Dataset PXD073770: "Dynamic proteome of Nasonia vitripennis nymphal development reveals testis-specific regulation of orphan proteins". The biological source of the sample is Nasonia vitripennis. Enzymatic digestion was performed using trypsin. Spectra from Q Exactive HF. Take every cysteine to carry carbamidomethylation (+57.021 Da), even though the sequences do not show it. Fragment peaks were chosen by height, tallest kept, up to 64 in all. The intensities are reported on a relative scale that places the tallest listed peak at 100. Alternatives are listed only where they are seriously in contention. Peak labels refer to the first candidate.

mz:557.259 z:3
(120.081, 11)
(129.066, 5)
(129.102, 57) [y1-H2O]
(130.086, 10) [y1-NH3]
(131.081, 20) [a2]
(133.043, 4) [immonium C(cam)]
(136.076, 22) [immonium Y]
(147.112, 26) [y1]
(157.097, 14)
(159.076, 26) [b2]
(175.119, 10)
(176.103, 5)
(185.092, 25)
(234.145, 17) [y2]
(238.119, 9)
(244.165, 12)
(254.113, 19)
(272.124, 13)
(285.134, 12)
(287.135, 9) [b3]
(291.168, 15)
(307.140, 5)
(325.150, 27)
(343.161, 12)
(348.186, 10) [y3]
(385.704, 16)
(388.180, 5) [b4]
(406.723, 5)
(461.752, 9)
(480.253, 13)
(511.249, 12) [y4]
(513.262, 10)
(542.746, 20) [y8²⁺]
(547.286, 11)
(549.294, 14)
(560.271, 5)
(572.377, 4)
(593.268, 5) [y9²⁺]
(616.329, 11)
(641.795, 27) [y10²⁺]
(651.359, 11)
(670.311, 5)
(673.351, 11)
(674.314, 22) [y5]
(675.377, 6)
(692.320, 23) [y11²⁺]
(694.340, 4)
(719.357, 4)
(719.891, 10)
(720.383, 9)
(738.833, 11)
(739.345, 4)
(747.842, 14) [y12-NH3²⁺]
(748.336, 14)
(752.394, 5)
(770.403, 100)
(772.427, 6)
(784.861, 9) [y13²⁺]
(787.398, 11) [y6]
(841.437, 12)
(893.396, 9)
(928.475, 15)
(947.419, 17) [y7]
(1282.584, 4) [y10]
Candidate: TGQTPTHCIYYNSK (confident, 99%)
Theoretical neutral mass: 1668.7566 Da | Explained intensity: 41% | Backbone bonds with an ion: 13 of 13 | From protein: Glycine N-methyltransferase (A0A7M6UCS4) | Protein's organism: Nasonia vitripennis | Neutral mass: 1668.755 Da | Order not fixed by the main ion series: none